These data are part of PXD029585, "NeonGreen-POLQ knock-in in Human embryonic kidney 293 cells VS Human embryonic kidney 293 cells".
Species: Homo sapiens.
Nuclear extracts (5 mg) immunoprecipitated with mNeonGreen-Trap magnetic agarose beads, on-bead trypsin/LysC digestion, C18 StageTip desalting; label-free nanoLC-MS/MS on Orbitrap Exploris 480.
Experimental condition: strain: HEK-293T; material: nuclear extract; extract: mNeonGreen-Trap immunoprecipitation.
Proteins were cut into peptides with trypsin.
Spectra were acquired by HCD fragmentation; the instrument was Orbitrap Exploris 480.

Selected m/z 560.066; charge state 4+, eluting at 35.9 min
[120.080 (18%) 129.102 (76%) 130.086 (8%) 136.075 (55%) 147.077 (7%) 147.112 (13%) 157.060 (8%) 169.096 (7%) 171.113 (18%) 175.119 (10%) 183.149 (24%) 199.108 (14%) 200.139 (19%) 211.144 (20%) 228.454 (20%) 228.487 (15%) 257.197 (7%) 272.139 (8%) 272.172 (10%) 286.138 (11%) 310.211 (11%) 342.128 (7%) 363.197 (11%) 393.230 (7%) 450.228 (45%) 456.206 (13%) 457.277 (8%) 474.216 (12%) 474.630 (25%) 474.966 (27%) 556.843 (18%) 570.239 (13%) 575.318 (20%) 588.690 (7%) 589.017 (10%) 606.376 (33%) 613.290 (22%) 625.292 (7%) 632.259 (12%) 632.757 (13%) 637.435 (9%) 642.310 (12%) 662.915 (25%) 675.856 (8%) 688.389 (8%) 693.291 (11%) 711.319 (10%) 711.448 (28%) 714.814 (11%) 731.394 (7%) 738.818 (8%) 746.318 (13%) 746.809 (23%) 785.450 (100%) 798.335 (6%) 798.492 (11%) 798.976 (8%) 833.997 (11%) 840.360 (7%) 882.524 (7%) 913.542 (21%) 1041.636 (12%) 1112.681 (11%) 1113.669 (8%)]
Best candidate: TPTSSPASSPLVAKKPLTTTPR (prob. 99%)
Elemental formula: C98H169N27O32; Monoisotopic mass: 2236.2427 Da; Organism: Homo sapiens; Observed mass: 2236.235 Da; Residues whose order the peaks leave open: T1-P2, T3-S5
Ions assigned:
internal-PA: 169.096
a2: 171.113
y1: 175.119
internal-PL-CO: 183.149
b2: 199.108
internal-AK: 200.139
internal-PL: 211.144
internal-KK: 257.197
y2: 272.172
internal-PTS: 286.138
internal-PLV: 310.211
y7++: 393.230
b5-H2O: 456.206
y8++: 457.277
b5: 474.216
y13+++: 474.630
y13+++ isotope: 474.966
y10++: 556.843
y5: 575.318
y17+++: 588.690
y11++: 606.376
b7: 642.310
y12++: 662.915
y6: 688.389
y13++: 711.448
y7: 785.450
y16++: 833.997
y17++: 882.524
y8: 913.542
y9: 1041.636
y10: 1112.681